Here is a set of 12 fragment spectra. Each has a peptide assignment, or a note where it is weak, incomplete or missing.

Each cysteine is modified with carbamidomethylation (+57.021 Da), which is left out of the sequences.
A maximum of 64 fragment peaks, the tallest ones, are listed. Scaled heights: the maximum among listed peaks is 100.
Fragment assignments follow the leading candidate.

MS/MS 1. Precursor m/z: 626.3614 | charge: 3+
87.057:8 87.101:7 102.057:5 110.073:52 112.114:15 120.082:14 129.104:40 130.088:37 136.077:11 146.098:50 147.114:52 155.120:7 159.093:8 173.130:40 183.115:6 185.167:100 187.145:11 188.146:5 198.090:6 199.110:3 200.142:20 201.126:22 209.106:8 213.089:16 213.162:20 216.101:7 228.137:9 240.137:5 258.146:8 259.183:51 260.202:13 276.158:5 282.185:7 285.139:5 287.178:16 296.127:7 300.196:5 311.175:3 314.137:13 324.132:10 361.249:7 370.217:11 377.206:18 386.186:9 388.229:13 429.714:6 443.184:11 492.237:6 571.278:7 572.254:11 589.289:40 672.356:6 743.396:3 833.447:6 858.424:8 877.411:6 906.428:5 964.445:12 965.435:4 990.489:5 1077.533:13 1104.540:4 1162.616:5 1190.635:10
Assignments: -
Assignment: not identified

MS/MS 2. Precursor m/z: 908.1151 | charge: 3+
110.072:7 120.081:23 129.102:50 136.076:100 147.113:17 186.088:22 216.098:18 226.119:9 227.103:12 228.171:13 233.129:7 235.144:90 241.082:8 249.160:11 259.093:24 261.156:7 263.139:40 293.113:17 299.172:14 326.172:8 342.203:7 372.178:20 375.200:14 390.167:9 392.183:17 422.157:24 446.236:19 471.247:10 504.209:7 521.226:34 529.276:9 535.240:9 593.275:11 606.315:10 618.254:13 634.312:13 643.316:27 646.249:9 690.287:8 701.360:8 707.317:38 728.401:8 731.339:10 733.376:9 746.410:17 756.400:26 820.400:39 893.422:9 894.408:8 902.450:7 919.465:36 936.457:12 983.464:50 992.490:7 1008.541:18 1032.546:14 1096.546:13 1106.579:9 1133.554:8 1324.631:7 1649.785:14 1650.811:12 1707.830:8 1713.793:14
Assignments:
147.11: y1
261.16: y2
375.20: y3
446.24: y4
593.28: y5
707.32: y6
820.40: y7
983.46: y8
1096.55: y9
1324.63: y11
1713.79: y14
263.14: b2
392.18: b3
521.23: b4
634.31: b5
733.38: b6
1008.54: b8
129.10: y1-H2O
529.28: y5-CH4SO
643.32: y6-CH4SO
690.29: y6-NH3
756.40: y7-CH4SO
919.47: y8-CH4SO
1032.55: y9-CH4SO
1649.79: y14-CH4SO
235.14: a2
606.32: a5
186.09: internal AN
228.17: internal VK
241.08: internal EE-H2O
259.09: internal EE
293.11: internal YE
342.20: internal EIV
372.18: internal EEI
390.17: internal PYE
422.16: internal YEE
471.25: internal EEIV
504.21: internal PYEN
535.24: internal YEEI
618.25: internal PYENN
731.34: internal PYENNL
120.08: immonium F
136.08: immonium Y
1650.81: y14-CH4SO isotope
Assignment: VYEEIVKFPYENNLYINM[Oxidation]ANNK as its M+1 isotope
Posterior probability: 99%
Calculated mass: 2720.3156 Da

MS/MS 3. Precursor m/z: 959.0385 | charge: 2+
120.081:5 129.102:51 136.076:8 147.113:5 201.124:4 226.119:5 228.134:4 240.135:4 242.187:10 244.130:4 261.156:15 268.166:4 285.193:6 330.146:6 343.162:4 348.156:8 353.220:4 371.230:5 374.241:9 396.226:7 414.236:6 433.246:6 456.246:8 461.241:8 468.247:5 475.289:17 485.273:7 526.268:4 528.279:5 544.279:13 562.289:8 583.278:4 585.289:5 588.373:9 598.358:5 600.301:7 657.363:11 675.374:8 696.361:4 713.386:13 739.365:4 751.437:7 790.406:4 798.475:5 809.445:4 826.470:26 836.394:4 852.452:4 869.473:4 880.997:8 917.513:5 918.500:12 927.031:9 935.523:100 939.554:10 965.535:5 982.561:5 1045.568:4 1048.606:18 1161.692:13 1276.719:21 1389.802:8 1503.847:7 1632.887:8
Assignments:
147.11: y1
261.16: y2
374.24: y3
475.29: y4
588.37: y5
751.44: y6
935.52: y8
1048.61: y9
1161.69: y10
1276.72: y11
1389.80: y12
129.10: y1-H2O
244.13: y2-NH3
917.51: y8-H2O
918.50: y8-NH3
713.39: b12-NH3++
228.13: internal LN
330.15: internal PSY-H2O
348.16: internal PSY
461.24: internal IPSY
562.29: internal PSYLT
675.37: internal PSYLTL
136.08: immonium Y
Assignment: [Acetyl]-IKEN[Deamidated]LDLIPSYLTLNK
Posterior probability: 75%
Other candidates: [Acetyl]-IKENLDLIPSYLTLNK as its M+1 isotope [15%]
Either deamidation, or the instrument picked a heavier isotope.

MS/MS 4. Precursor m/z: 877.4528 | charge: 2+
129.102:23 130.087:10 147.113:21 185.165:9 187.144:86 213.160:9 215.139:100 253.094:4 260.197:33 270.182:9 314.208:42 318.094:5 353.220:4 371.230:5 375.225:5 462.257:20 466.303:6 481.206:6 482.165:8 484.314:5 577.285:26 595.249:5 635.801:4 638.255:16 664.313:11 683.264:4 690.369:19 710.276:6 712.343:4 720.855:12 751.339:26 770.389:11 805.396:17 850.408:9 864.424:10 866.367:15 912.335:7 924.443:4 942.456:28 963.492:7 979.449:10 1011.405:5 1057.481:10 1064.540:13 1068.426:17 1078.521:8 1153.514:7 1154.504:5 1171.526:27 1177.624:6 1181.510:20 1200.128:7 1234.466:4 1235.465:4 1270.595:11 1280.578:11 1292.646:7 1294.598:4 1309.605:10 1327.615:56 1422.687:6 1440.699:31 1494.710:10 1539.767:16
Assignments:
147.11: y1
260.20: y2
375.23: y3
462.26: y4
577.29: y5
690.37: y6
805.40: y7
942.46: y8
1057.48: y9
1171.53: y10
1270.60: y11
635.80: y11++
1327.62: y12
664.31: y12++
1440.70: y13
720.86: y13++
1539.77: y14
770.39: y14++
215.14: b2
314.21: b3
484.31: b5
1064.54: b10
1177.62: b11
1292.65: b12
1494.71: b14
129.10: y1-H2O
130.09: y1-NH3
924.44: y8-H2O
1153.51: y10-H2O
1154.50: y10-NH3
1309.61: y12-H2O
1422.69: y13-H2O
712.34: y13-NH3++
466.30: b5-H2O
187.14: a2
185.17: internal IV-CO
213.16: internal IV
253.09: internal DH
270.18: internal VLG
318.09: internal N[Deamidated]SD
481.21: internal DHDI
482.17: internal NDHD
Assignment: TIVLGVNDHDIN[Deamidated]SDLK
Posterior probability: 99%
Calculated mass: 1752.8894 Da | Precursor error: +0.9 ppm

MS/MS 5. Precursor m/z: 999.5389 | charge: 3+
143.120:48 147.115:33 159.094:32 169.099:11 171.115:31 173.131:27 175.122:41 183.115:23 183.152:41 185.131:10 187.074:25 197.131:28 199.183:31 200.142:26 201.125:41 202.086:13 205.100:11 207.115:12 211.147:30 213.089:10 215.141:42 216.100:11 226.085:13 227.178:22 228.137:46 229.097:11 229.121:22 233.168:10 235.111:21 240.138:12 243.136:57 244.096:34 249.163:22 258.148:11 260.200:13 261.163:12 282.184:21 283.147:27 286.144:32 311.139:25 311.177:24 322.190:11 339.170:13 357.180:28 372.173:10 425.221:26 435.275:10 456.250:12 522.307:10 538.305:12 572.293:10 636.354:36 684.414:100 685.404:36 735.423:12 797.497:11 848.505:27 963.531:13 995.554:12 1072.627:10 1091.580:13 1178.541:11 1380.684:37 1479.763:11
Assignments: -
Assignment: none found

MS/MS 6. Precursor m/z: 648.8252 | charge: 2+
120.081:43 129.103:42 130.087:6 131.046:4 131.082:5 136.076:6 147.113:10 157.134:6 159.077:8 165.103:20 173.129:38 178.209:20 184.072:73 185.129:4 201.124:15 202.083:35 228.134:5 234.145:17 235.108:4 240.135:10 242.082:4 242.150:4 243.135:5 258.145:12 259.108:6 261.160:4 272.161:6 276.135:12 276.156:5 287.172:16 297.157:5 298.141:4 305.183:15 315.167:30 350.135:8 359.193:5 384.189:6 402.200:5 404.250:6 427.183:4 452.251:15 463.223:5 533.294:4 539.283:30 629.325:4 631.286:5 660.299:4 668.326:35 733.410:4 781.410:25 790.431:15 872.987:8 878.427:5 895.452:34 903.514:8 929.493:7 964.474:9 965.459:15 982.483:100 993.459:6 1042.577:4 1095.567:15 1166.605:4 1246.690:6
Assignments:
147.11: y1
234.15: y2
305.18: y3
452.25: y4
539.28: y5
668.33: y6
781.41: y7
895.45: y8
982.48: y9
1095.57: y10
1166.61: y11
129.10: y1-H2O
130.09: y1-NH3
287.17: y3-H2O
878.43: y8-NH3
964.47: y9-H2O
965.46: y9-NH3
131.08: internal AS-CO
157.13: internal AL-CO
159.08: internal AS
173.13: internal LS-CO
184.07: internal SN-H2O
185.13: internal AL
201.12: internal LS
202.08: internal SN
228.13: internal NL
235.11: internal SF
243.14: internal LE
272.16: internal ALS
297.16: internal LSN-H2O
315.17: internal LSN
120.08: immonium F
Assignment: [Acetyl]-SALSNLESFASK as its M+1 isotope
Posterior probability: 90%
Calculated mass: 1294.6405 Da

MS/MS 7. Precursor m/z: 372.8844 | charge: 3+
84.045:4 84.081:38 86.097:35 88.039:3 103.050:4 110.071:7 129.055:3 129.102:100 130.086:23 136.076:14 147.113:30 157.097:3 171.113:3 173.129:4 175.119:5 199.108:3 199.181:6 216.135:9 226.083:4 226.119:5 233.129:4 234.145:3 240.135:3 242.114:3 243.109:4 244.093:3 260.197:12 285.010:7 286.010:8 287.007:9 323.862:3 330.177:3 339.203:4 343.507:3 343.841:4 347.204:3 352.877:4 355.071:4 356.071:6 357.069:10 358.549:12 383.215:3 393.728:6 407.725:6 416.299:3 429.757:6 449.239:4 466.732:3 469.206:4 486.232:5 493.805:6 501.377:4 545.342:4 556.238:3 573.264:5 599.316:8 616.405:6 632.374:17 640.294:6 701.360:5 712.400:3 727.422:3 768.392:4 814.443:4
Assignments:
147.11: y1
260.20: y2
501.38: y4
616.41: y5
429.76: y7++
493.81: y8++
129.10: y1-H2O
130.09: y1-NH3
240.14: b2-H2O
242.11: b4-NH3++
486.23: internal KNQD
84.05: immonium Q-NH3
84.08: immonium K-NH3
86.10: immonium L/I
88.04: immonium D
Assignment: [Acetyl]-SKNQDKIIK as its M+1 isotope
Posterior probability: 90%
Calculated mass: 1114.6346 Da

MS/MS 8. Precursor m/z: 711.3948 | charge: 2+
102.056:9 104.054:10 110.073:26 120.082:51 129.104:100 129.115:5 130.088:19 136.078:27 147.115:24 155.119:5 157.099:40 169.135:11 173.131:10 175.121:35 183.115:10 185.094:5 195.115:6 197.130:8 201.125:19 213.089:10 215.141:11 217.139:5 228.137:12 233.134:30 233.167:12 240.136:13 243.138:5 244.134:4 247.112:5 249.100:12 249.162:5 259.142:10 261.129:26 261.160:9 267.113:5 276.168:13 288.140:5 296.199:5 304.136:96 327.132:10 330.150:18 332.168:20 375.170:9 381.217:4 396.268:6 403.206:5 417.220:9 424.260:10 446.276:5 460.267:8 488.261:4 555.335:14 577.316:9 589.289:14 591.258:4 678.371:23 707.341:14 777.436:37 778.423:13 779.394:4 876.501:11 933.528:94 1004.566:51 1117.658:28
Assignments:
175.12: y1
276.17: y2
446.28: y4
577.32: y5
678.37: y6
777.44: y7
876.50: y8
933.53: y9
1004.57: y10
1117.66: y11
157.10: b2
304.14: b3
417.22: b4
488.26: b5
259.14: y2-NH3
240.14: b3-CH4SO
424.26: b5-CH4SO
129.10: a2
460.27: a5
173.13: internal VT-CO
183.12: internal VT-H2O
201.13: internal VT
228.14: internal AGV
233.13: internal M[Oxidation]L-CO
247.11: internal VM[Oxidation]
261.13: internal M[Oxidation]L
332.17: internal M[Oxidation]LA
403.21: internal VTMA
104.05: immonium M
129.12: immonium R
Assignment: GVM[Oxidation]LAGVVTMAVTR as its M+1 isotope
Posterior probability: 99%
Calculated mass: 1419.7578 Da

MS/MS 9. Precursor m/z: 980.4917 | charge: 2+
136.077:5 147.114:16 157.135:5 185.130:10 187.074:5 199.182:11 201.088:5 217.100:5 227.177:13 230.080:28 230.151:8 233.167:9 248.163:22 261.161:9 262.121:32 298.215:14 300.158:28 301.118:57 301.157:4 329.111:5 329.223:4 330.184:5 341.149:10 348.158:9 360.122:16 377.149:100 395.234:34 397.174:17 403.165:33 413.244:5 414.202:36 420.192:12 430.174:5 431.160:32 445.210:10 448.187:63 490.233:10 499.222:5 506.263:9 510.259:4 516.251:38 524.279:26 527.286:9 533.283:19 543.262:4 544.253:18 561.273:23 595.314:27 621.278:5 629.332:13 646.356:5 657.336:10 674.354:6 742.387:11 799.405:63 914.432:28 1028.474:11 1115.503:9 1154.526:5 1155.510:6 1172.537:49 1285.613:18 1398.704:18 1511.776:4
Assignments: -
Assignment: no peptide assigned

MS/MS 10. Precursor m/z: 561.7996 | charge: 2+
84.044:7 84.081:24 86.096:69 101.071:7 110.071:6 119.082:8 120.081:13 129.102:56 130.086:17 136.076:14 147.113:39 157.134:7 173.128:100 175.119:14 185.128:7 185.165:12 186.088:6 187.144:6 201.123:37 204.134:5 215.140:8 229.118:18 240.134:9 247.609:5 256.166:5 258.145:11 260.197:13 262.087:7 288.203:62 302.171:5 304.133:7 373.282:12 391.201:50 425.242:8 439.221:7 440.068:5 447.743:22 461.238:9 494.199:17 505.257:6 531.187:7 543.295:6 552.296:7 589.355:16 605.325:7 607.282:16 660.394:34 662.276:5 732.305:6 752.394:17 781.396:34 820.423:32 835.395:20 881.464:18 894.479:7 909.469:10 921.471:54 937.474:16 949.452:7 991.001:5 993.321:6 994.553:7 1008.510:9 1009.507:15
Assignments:
147.11: y1
260.20: y2
373.28: y3
589.36: y5
660.39: y6
820.42: y7
921.47: y8
461.24: y8++
201.12: b2
302.17: b3
129.10: y1-H2O
130.09: y1-NH3
173.13: a2
552.30: prec-H2O++
187.14: internal LT-CO
215.14: internal LT
262.09: internal TC
84.04: immonium E-H2O
84.08: immonium K-NH3
86.10: immonium L/I
Assignment: SLTCASEILK as its M+1 isotope
Posterior probability: 99%
Calculated mass: 1120.5798 Da

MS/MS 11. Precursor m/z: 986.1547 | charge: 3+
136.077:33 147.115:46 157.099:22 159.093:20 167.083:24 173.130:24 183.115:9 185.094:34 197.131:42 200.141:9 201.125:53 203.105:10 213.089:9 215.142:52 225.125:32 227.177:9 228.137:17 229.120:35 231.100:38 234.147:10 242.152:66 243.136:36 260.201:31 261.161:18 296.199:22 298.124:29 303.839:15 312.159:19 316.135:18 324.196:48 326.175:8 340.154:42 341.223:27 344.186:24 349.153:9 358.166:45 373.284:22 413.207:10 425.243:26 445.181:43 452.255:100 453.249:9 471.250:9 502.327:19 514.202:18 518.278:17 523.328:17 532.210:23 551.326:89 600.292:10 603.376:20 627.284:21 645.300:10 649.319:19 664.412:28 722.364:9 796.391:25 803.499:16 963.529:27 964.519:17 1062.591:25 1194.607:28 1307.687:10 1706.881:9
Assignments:
147.12: y1
260.20: y2
373.28: y3
502.33: y4
603.38: y5
803.50: y7
963.53: y8
1062.59: y9
1706.88: y15
243.14: b2
358.17: b3
471.25: b4
600.29: b5
225.13: b2-H2O
340.15: b3-H2O
215.14: a2
298.12: internal PSM-H2O
316.14: internal PSM
326.18: internal LTE-H2O
344.19: internal LTE
445.18: internal PSME
532.21: internal PSMES
645.30: internal PSMESI
964.52: y8 isotope
Assignment: ELDIESTSN[Deamidated]FLPSMESIVCSLTEILK
Posterior probability: 60%
Other candidates: ELDIESTSNFLPSMESIVCSLTEILK as its M+1 isotope [30%]
Either deamidation, or the instrument picked a heavier isotope.

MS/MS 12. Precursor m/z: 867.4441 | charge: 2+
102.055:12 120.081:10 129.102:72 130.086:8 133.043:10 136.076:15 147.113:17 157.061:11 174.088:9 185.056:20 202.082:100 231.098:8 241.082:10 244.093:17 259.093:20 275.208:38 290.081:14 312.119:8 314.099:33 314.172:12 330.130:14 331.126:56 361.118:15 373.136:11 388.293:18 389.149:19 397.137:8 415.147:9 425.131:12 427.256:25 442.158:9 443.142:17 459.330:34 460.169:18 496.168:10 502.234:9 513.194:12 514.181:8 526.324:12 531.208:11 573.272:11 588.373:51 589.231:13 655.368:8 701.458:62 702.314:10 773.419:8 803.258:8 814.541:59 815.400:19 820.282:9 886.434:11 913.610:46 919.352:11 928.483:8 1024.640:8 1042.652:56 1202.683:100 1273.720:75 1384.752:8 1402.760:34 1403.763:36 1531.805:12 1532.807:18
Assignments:
147.11: y1
275.21: y2
388.29: y3
459.33: y4
588.37: y5
701.46: y6
814.54: y7
913.61: y8
1042.65: y9
1202.68: y10
1273.72: y11
1402.76: y12
1531.81: y13
202.08: b2
331.13: b3
460.17: b4
531.21: b5
820.28: b7
919.35: b8
129.10: y1-H2O
130.09: y1-NH3
1024.64: y9-H2O
1384.75: y12-H2O
185.06: b2-NH3
314.10: b3-NH3
442.16: b4-H2O
443.14: b4-NH3
513.19: b5-H2O
514.18: b5-NH3
803.26: b7-NH3
174.09: a2
231.10: internal EE-CO
241.08: internal EE-H2O
244.09: internal NE
259.09: internal EE
290.08: internal CE
312.12: internal EEA-H2O
314.17: internal IEA
330.13: internal EEA
361.12: internal EAC
373.14: internal NEE
389.15: internal CEV
427.26: internal IIEA
502.23: internal CEVI
102.06: immonium E
133.04: immonium C(cam)
1403.76: y12 isotope
1532.81: y13 isotope
Assignment: SNEEACEVIIEAIKK as its M+1 isotope
Posterior probability: 99%
Calculated mass: 1731.8713 Da

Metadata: Sample organism: Borreliella burgdorferi.